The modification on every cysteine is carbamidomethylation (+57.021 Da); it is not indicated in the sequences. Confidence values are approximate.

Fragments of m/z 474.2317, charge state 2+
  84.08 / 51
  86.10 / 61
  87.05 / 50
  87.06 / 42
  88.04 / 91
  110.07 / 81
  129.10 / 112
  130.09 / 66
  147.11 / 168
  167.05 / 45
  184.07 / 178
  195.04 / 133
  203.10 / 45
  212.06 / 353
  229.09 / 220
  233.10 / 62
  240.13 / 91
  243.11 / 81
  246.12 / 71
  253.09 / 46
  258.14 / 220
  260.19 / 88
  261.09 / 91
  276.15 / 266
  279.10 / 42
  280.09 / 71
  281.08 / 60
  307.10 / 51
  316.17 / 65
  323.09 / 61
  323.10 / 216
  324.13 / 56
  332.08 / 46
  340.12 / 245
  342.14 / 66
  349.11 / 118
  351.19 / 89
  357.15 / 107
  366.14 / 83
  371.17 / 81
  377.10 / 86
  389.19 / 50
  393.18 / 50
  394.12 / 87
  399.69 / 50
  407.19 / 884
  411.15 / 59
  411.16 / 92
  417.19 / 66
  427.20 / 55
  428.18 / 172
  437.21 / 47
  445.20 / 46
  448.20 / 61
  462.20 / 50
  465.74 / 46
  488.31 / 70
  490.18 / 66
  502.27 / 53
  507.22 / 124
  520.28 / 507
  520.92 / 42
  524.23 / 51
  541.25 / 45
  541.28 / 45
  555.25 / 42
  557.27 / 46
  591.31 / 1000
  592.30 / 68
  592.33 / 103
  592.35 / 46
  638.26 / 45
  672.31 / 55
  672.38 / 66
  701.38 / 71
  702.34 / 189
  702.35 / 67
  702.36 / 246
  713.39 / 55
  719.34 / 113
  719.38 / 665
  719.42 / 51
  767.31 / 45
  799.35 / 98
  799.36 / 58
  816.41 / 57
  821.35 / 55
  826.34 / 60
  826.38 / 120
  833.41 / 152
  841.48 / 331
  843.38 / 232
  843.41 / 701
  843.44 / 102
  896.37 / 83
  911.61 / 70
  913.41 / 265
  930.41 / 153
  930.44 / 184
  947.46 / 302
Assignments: [(84.08, "imm K-NH3"), (129.10, "y1-H2O"), (147.11, "y1"), (212.06, "b2-NH3"), (229.09, "b2"), (243.11, "int NQ"), (258.14, "y2-H2O"), (261.09, "int ME"), (276.15, "y2"), (316.17, "int AIM"), (340.12, "b3-NH3"), (351.19, "y6-H2O²⁺"), (357.15, "b3"), (389.19, "y3-H2O"), (407.19, "y3"), (411.16, "b4-NH3"), (428.18, "b4"), (502.27, "y4-H2O"), (520.28, "y4"), (541.28, "b5"), (591.31, "y5"), (672.31, "b6"), (701.38, "y6-H2O"), (702.35, "y6-NH3"), (719.38, "y6"), (833.41, "y7")]
Call: NNQAIMEK (99%)
Molecular formula: C38H66N12O14S
Backbone bonds with an ion: 7 of 7
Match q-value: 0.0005
Neutral mass: 946.449 Da

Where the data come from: Recorded for this sample: organism: Helicobacter pylori. The digest was prepared with trypsin.